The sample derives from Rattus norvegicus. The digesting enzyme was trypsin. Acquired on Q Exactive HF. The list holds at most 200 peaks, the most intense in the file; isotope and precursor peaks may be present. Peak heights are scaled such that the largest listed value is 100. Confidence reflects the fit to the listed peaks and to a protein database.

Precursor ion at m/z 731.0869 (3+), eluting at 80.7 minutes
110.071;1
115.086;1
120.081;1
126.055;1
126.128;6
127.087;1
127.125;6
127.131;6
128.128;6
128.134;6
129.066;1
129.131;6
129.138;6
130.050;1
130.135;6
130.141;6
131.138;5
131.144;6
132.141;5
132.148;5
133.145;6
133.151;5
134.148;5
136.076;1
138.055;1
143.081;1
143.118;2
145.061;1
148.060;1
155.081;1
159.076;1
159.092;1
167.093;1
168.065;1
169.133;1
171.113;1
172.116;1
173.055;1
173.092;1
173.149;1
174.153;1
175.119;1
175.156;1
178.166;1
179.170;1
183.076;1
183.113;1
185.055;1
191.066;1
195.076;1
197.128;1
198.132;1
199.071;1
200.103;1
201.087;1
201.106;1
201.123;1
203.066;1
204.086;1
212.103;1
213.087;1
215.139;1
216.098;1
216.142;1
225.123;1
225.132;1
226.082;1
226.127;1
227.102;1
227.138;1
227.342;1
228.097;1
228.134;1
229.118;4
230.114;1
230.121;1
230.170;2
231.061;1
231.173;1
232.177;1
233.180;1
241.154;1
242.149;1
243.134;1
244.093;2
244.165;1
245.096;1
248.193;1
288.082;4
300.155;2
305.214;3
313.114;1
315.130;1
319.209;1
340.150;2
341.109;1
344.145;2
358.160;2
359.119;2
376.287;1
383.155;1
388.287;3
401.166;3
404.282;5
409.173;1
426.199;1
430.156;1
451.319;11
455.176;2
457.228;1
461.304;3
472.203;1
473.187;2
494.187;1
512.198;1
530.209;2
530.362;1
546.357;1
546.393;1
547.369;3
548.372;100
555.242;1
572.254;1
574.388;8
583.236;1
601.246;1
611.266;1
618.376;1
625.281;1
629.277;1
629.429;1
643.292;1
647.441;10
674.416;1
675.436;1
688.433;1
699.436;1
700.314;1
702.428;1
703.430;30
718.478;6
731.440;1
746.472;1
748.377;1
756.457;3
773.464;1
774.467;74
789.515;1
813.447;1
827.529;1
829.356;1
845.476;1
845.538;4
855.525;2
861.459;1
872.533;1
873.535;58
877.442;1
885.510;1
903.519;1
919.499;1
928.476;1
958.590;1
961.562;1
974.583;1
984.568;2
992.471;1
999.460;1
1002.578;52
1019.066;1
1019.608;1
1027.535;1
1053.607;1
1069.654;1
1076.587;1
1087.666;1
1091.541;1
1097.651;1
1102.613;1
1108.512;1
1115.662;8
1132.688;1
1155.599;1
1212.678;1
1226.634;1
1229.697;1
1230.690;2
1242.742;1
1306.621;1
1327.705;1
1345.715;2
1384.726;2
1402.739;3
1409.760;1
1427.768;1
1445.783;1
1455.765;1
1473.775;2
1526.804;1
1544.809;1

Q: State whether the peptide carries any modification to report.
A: Yes, namely a TMTpro tag on the N-terminus and a TMTpro tag on K16.

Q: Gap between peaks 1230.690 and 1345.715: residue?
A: They sit 115.025 apart, and that matches aspartate (D) (residue mass 115.027).

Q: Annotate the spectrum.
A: int AA-CO at 115.09, reporter at 126.13, reporter at 127.13, reporter at 127.13, reporter at 128.13, reporter at 128.13, int GA at 129.07, reporter at 129.13, reporter at 129.14, reporter at 130.14, reporter at 130.14, reporter at 131.14, reporter at 131.14, reporter at 132.14, reporter at 132.15, reporter at 133.15, reporter at 133.15, reporter at 134.15, int AA at 143.08, int GL-CO at 143.12, int DG-CO at 145.06, int VP-CO at 169.13, int GL at 171.11, int GL isotope at 172.12, int DG at 173.06, int EA-CO at 173.09, int EA-H2O at 183.08, int VP at 197.13, int VP isotope at 198.13, int GAA at 200.10, int EA at 201.09, int GAA isotope at 201.11, int VE-CO at 201.12, int DD-CO at 203.07, int LE-CO at 215.14, int LE-CO isotope at 216.14, int LE-H2O at 225.12, int LE-H2O isotope at 226.13, int VE at 229.12, int VE isotope at 230.12, int DD at 231.06, int AAV at 242.15, int LE at 243.13, int DGA at 244.09, int DGA isotope at 245.10, int DDG at 288.08, int GLE at 300.16, tag ion at 305.21, int DGAA at 315.13, int ELD-H2O at 340.15, int LDD at 344.15, int ELD at 358.16, int DDGA at 359.12, a1 at 376.29, int LDDG at 401.17, b1 at 404.28, y1 at 451.32, int VELD at 457.23, b2 at 461.30, int ELDD at 473.19, y2-H2O at 530.36, a3 at 546.39, y2 at 548.37, b3 at 574.39, y3-H2O at 629.43, y3 at 647.44, a4 at 675.44, b4 at 703.43, y4 at 718.48, a5 at 746.47, b5-H2O at 756.46, b5 at 774.47, y5 at 789.52, a6 at 845.54, b6-H2O at 855.53, b6 at 873.54, y7 at 961.56, a7 at 974.58, b7-H2O at 984.57, b7 at 1002.58, y8 at 1076.59, a8 at 1087.67, b8-H2O at 1097.65, b8 at 1115.66, b9-H2O at 1212.68, b9 at 1230.69, b10-H2O at 1327.71, b10 at 1345.72, b11-H2O at 1384.73, b11 at 1402.74, a12 at 1445.78, b12-H2O at 1455.77, b12 at 1473.78, b13-H2O at 1526.80, b13 at 1544.81

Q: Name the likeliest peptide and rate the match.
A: (tmtpro)-VGLEAVELDDGAAVPK(tmtpro), 99%

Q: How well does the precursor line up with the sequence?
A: Referenced to the computed m/z of 731.0870, the error is -0.2 ppm.

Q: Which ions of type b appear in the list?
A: b1, b2, b3, b4, b5, b6, b7, b8, b9, b10, b11, b12 and b13.

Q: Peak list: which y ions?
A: y1, y2, y3, y4, y5, y7 and y8.